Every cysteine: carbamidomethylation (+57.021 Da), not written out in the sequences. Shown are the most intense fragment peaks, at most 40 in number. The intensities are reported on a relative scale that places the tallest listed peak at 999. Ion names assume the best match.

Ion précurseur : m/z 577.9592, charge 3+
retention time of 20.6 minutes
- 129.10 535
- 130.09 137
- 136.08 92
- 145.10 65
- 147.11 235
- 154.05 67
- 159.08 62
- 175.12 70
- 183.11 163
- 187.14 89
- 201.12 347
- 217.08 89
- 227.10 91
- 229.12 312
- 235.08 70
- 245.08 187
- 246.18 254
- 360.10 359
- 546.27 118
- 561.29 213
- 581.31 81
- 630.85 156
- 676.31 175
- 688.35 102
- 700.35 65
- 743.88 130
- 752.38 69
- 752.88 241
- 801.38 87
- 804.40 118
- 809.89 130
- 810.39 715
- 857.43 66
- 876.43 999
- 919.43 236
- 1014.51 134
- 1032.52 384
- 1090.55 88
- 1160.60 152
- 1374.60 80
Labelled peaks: {"129.10": "y(1)-H2O", "130.09": "y(1)-NH3", "147.11": "y(1)", "201.12": "a(2)", "229.12": "b(2)", "246.18": "y(2)", "360.10": "internal DED", "561.29": "y(5)", "676.31": "y(6)", "700.35": "b(6)", "752.38": "y(13)^2", "801.38": "y(14)-NH3^2", "804.40": "y(7)", "809.89": "y(14)^2", "919.43": "y(8)", "1014.51": "y(9)-H2O", "1032.52": "y(9)", "1160.60": "y(10)"}
Plausible peptides:
  IDEDVKLDKDGEEVK (99%)
Mods: none
Elemental formula: C73H122N18O30
Error: -1.0 ppm
Explained intensity: 51%
Bonds covered: 10 of 14
From protein: HTH APSES-type domain-containing protein (SMACR_04680, A0A8S8ZTE3)
Species: Sordaria macrospora
Order not shown by the fragments: E3-V5, G11-E13

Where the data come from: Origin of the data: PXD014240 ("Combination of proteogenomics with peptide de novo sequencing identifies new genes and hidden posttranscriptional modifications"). This sample is of Sordaria macrospora origin. Conditions of this sample: strain: R19027 (wild type); genotype: wild type; genome: PRJNA391581; material: mycelium; time: 7 days; medium: BMM liquid medium; method: trypsin digestion, pH 8. Proteins were digested with trypsin.